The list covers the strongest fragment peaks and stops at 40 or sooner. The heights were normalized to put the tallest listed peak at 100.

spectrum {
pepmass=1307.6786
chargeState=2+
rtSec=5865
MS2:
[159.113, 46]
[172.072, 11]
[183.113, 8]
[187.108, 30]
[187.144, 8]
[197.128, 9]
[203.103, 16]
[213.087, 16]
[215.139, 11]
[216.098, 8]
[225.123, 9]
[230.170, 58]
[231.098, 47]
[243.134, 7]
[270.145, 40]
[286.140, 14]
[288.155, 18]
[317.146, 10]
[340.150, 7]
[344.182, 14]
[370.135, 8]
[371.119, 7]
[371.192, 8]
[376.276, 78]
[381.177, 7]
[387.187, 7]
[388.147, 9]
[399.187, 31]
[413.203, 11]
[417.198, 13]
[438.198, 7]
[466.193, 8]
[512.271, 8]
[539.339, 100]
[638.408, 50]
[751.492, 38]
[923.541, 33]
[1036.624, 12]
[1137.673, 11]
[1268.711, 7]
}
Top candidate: SVTELNGDTITNTMTLGDIVYK(+229.16) (0.99)
Modifications: a TMT 6/10/11-plex tag on K22
Chemical formula: C110[13C]4H189N26[15N]O40S
Error: +0.6 ppm
Bonds covered: 11 of 21
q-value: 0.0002
Protein's organism: Mus musculus
Residues whose order the peaks leave open: S1-V2, L5-T13, G17-D18
Matched peaks: a2 = 159.113, internal NG = 172.072, b2 = 187.108, internal TI-CO = 187.144, internal TI-H2O = 197.128, internal TE-CO = 203.103, internal TE-H2O = 213.087, internal TI = 215.139, internal TN = 216.098, internal EL-H2O = 225.123, cleaved tag = 230.170, internal TE = 231.098, internal EL = 243.134, b3-H2O = 270.145, internal LGD = 286.140, b3 = 288.155, internal TNT = 317.146, internal TEL = 344.182, y1 = 376.276, internal GDTI = 387.187, internal NGDT = 388.147, b4-H2O = 399.187, b4 = 417.198, b5-H2O = 512.271, y2 = 539.339, y3 = 638.408, y4 = 751.492, y6 = 923.541, y7 = 1036.624, y8 = 1137.673, y9 = 1268.711

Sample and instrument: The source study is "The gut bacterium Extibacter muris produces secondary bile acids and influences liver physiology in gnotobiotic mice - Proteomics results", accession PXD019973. Taxon: Mus musculus. Sample conditions: material: liver. enzyme=trypsin. Measurements were performed with Q Exactive HF as the instrument.